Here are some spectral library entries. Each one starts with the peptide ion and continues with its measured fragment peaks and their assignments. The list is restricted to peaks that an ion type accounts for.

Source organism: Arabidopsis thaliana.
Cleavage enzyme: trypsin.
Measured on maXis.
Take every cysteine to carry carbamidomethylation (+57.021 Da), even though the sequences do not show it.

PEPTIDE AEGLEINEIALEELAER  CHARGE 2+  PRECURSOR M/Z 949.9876
613.319:0.30 <b6>
617.325:0.24 <y5>
710.333:0.27 <b7-NH3>
746.368:0.27 <y6>
838.391:0.24 <b8-H2O>
856.405:0.24 <b8>
859.454:0.22 <y7>
930.478:0.80 <y8>
969.484:0.51 <b9>
1043.583:0.35 <y9>
1172.616:0.35 <y10>
1286.656:1.00 <y11>
1528.796:0.30 <y13>
Certainty: 0.99